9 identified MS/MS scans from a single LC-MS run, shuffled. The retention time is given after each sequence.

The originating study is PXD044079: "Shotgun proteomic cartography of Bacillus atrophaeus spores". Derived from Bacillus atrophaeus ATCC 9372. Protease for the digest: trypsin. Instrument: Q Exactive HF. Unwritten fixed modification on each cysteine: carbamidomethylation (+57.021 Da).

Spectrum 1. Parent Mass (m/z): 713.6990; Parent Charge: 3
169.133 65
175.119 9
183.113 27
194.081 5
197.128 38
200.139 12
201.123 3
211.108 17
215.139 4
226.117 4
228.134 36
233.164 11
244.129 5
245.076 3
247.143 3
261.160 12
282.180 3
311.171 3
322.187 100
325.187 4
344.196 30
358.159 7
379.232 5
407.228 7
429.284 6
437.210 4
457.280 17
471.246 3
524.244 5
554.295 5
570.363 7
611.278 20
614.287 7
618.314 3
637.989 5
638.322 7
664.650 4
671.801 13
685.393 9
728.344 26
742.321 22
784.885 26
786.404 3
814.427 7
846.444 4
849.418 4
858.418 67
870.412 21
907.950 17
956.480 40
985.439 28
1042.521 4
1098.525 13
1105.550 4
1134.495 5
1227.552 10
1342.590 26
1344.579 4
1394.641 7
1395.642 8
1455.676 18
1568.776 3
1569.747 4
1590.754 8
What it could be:
1. LNPVFLLDEIDKMSSDFR 99%
Fragment ions: 175.119 [y1], 322.187 [y2], 437.210 [y3], 524.244 [y4], 611.278 [y5], 742.321 [y6], 870.412 [y7], 985.439 [y8], 1098.525 [y9], 614.287 [y10++], 1342.590 [y11], 671.801 [y11++], 1455.676 [y12], 728.344 [y12++], 784.885 [y13++], 858.418 [y14++], 907.950 [y15++], 956.480 [y16++], 637.989 [y16+++], 228.134 [b2], 325.187 [b3], 849.418 [y14-H2O++], 211.108 [b2-NH3], 407.228 [b4-NH3], 554.295 [b5-NH3], 200.139 [a2], 169.133 [int PV-CO], 197.128 [int PV], 233.164 [int FL-CO], 244.129 [int DK], 245.076 [int DE], 247.143 [int VF], 261.160 [int FL], 311.171 [int NPV], 344.196 [int PVF], 358.159 [int LDE], 457.280 [int PVFL], 471.246 [int LLDE], 570.363 [int PVFLL], 685.393 [int PVFLLD], 638.322 [y16+++ iso1]
Recorded at 120.9 min

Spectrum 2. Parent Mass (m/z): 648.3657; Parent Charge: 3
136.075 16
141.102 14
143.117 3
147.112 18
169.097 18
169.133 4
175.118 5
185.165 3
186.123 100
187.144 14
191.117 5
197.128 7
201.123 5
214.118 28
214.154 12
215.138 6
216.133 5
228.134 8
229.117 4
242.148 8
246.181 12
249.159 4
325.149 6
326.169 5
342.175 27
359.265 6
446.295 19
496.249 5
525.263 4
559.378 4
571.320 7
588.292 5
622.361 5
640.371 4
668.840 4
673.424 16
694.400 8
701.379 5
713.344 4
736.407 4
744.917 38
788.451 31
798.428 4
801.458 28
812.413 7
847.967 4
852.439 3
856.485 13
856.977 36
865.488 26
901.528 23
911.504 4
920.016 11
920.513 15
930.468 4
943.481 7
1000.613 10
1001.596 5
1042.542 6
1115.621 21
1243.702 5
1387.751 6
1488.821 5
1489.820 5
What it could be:
1. NVQITGSKDVIDNISLVK 99%
Fragment ions: 147.112 [y1], 246.181 [y2], 359.265 [y3], 446.295 [y4], 559.378 [y5], 673.424 [y6], 788.451 [y7], 901.528 [y8], 1000.613 [y9], 1115.621 [y10], 1243.702 [y11], 622.361 [y11++], 694.400 [y13++], 1488.821 [y14], 744.917 [y14++], 801.458 [y15++], 865.488 [y16++], 214.118 [b2], 342.175 [b3], 943.481 [b9], 1042.542 [b10], 215.138 [y4-NH3++], 736.407 [y14-NH3++], 856.485 [y16-H2O++], 856.977 [y16-NH3++], 325.149 [b3-NH3], 186.123 [a2], 201.123 [int IS], 214.154 [int QI-CO], 216.133 [int SK], 228.134 [int VQ], 229.117 [int ID], 242.148 [int QI], 1489.820 [y14 iso1]
Recorded at 92.1 min

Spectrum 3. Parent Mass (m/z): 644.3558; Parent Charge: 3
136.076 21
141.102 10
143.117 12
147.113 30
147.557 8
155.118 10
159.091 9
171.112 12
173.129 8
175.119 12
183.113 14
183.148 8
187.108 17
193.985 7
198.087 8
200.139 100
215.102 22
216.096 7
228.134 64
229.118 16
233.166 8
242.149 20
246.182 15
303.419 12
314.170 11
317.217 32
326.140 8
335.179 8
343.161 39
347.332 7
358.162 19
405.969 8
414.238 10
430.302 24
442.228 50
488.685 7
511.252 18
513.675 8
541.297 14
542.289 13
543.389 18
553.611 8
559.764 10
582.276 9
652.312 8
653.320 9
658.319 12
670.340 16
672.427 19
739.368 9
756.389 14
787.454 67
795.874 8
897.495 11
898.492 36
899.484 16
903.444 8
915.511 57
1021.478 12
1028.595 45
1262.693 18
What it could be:
1. NIDVVQSFLQDELLAVK 99%
Fragment ions: 147.113 [y1], 246.182 [y2], 317.217 [y3], 430.302 [y4], 543.389 [y5], 672.427 [y6], 787.454 [y7], 915.511 [y8], 1028.595 [y9], 1262.693 [y11], 228.134 [b2], 343.161 [b3], 442.228 [b4], 541.297 [b5], 756.389 [b7], 903.444 [b8], 897.495 [y8-H2O], 898.492 [y8-NH3], 739.368 [b7-NH3], 200.139 [a2], 143.117 [int AV-CO], 171.112 [int AV], 187.108 [int DV-CO], 198.087 [int QS-H2O], 215.102 [int DV], 216.096 [int QS], 229.118 [int ID], 242.149 [int LQ], 314.170 [int DVV], 358.162 [int DEL]
Recorded at 121.4 min

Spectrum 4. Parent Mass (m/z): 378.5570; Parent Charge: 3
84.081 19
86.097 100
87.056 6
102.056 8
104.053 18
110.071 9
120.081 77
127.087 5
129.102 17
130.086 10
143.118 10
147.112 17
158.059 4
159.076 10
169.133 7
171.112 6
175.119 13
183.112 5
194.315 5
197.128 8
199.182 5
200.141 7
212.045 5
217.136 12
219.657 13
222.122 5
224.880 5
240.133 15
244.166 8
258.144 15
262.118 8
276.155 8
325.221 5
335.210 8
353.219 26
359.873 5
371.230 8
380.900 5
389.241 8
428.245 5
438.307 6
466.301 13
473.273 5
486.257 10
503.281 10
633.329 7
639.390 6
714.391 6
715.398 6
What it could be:
1. EKIIFNLEK 99%
Fragment ions: 147.112 [y1], 276.155 [y2], 389.241 [y3], 503.281 [y4], 258.144 [b2], 371.230 [b3], 129.102 [y1-H2O], 130.086 [y1-NH3], 486.257 [y4-NH3], 633.329 [y5-NH3], 240.133 [b2-H2O], 353.219 [b3-H2O], 466.301 [b4-H2O], 102.056 [a1], 262.118 [int FN], 84.081 [immonium K-NH3], 86.097 [immonium L/I], 87.056 [immonium N], 120.081 [immonium F]
Recorded at 65.3 min

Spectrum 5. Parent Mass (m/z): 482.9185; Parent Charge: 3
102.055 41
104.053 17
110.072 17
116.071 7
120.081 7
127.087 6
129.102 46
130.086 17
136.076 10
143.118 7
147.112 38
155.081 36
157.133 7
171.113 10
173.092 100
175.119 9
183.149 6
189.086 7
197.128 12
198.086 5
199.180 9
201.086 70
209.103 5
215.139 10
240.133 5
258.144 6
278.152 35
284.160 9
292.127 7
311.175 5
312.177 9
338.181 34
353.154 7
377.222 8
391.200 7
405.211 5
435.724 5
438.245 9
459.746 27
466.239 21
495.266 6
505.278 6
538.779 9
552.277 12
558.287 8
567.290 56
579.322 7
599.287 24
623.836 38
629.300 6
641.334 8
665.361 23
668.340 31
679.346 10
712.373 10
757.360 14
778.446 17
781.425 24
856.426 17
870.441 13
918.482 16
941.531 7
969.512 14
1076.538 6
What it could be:
1. AEIGSAHLYQVMK 99%
Fragment ions: 147.112 [y1], 278.152 [y2], 377.222 [y3], 505.278 [y4], 668.340 [y5], 781.425 [y6], 918.482 [y7], 459.746 [y7++], 495.266 [y8++], 538.779 [y9++], 567.290 [y10++], 623.836 [y11++], 201.086 [b2], 129.102 [y1-H2O], 130.086 [y1-NH3], 558.287 [y10-H2O++], 679.346 [y12-H2O++], 173.092 [a2], 143.118 [int IG-CO], 171.113 [int IG], 209.103 [int AH], 240.133 [int IGS-H2O], 258.144 [int IGS], 292.127 [int YQ], 353.154 [int GSAH], 405.211 [int LYQ], 102.055 [immonium E], 104.053 [immonium M], 110.072 [immonium H], 136.076 [immonium Y]
Recorded at 62.8 min

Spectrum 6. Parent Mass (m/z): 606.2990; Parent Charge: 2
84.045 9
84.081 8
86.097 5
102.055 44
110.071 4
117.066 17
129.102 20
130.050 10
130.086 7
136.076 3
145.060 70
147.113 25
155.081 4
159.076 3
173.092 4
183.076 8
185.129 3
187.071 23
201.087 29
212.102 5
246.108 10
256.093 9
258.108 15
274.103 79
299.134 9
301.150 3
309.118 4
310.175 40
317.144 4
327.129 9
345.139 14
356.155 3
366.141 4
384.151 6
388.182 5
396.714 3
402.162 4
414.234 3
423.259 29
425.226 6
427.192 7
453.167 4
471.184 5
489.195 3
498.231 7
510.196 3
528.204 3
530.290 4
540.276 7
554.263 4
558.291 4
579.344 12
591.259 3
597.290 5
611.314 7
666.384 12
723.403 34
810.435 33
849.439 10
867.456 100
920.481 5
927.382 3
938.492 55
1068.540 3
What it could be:
1. SGEAGSGSGVIYK 99%
Fragment ions: 147.113 [y1], 310.175 [y2], 423.259 [y3], 579.344 [y5], 666.384 [y6], 723.403 [y7], 810.435 [y8], 867.456 [y9], 938.492 [y10], 145.060 [b2], 274.103 [b3], 345.139 [b4], 402.162 [b5], 489.195 [b6], 129.102 [y1-H2O], 130.086 [y1-NH3], 396.714 [y8-H2O++], 849.439 [y9-H2O], 425.226 [y9-H2O++], 920.481 [y10-H2O], 554.263 [y12-NH3++], 256.093 [b3-H2O], 327.129 [b4-H2O], 384.151 [b5-H2O], 471.184 [b6-H2O], 528.204 [b7-H2O], 117.066 [a2], 246.108 [a3], 317.144 [a4], 597.290 [p-H2O++], 159.076 [int GE-CO], 173.092 [int EA-CO], 183.076 [int EA-H2O], 187.071 [int GE], 201.087 [int EA], 258.108 [int GEA], 301.150 [int GSGV], 84.045 [immonium E-H2O], 84.081 [immonium K-NH3], 86.097 [immonium L/I], 102.055 [immonium E], 136.076 [immonium Y]
Recorded at 36.7 min

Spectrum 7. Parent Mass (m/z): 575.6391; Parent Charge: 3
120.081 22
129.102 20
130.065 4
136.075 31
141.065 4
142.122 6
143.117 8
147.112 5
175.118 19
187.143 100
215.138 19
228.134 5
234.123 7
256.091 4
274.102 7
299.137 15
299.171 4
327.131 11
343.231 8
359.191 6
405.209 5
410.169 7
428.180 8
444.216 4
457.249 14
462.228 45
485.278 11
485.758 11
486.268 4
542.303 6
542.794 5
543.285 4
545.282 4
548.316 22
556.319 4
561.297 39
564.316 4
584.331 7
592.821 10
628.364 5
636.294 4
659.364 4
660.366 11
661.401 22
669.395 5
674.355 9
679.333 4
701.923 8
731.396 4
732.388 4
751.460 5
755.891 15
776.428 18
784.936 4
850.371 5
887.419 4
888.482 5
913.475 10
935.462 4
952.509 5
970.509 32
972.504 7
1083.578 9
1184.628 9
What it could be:
1. TIYYTIGHDIPLYR 99%
Fragment ions: 175.118 [y1], 548.316 [y4], 661.401 [y5], 776.428 [y6], 913.475 [y7], 457.249 [y7++], 970.509 [y8], 485.758 [y8++], 1083.578 [y9], 542.303 [y9++], 1184.628 [y10], 592.821 [y10++], 674.355 [y11++], 755.891 [y12++], 215.138 [b2], 952.509 [y8-H2O], 187.143 [a2], 299.137 [int YY-CO], 327.131 [int YY], 410.169 [int YYT-H2O], 428.180 [int YYT], 136.075 [immonium Y]
Recorded at 95.6 min

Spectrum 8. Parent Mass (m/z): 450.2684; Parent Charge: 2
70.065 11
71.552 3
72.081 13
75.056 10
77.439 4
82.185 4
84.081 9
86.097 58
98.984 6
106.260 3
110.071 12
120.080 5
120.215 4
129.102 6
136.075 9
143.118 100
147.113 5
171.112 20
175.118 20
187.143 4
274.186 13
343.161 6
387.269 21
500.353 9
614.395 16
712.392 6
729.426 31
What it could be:
1. GIDNLLVR 99%
Fragment ions: 175.118 [y1], 274.186 [y2], 387.269 [y3], 500.353 [y4], 614.395 [y5], 729.426 [y6], 171.112 [b2], 712.392 [y6-NH3], 143.118 [a2], 343.161 [int IDN], 72.081 [immonium V], 86.097 [immonium L/I]
Recorded at 80.8 min

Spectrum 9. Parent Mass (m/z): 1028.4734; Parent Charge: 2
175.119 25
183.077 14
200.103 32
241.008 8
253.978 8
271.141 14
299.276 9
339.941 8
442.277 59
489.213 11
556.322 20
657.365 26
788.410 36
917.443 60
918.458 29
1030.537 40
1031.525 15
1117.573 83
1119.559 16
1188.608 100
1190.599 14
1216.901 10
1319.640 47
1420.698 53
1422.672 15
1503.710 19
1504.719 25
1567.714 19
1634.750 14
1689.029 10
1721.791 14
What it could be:
1. AQASMM[Oxidation]TMASLEMTNPAVR 98%
Fragment ions: 175.119 [y1], 442.277 [y4], 556.322 [y5], 657.365 [y6], 788.410 [y7], 917.443 [y8], 1030.537 [y9], 1117.573 [y10], 1188.608 [y11], 1319.640 [y12], 1420.698 [y13], 200.103 [b2], 271.141 [b3], 489.213 [b5], 183.077 [b2-NH3]
Recorded at 93.6 min